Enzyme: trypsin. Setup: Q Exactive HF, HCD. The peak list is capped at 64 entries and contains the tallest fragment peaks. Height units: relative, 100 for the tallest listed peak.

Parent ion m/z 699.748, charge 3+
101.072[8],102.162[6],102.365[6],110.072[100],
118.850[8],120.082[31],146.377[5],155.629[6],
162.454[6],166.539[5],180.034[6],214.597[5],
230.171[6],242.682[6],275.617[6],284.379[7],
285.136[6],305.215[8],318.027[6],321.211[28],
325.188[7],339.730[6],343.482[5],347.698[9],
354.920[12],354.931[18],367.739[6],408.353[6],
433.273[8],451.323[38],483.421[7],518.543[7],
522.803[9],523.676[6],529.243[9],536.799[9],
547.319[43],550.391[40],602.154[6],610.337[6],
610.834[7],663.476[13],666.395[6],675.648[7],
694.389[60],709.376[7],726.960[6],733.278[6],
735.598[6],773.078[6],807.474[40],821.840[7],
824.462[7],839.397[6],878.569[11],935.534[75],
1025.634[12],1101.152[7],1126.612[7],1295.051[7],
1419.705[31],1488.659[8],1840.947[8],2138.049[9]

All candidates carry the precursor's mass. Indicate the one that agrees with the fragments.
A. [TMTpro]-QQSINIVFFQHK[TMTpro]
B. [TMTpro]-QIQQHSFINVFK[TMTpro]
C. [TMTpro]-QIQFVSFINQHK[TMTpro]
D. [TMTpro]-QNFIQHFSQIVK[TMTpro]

D
b and y ions matched to peaks: 2 for A, 2 for B, 2 for C and 12 for D.

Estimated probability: 0.99
Labelled peaks: 101.072 (imm(Q)), 110.072 (imm(H)), 120.082 (imm(F)), 285.136 (int HF), 305.215 (cleaved tag), 433.273 (b1), 451.323 (y1), 536.799 (b6^2), 547.319 (b2), 550.391 (y2), 610.337 (b7^2), 610.834 (b7^2 13C), 663.476 (y3), 666.395 (a3), 694.389 (b3), 807.474 (b4), 824.462 (y11-NH3^2), 878.569 (y5), 935.534 (b5), 1025.634 (y6)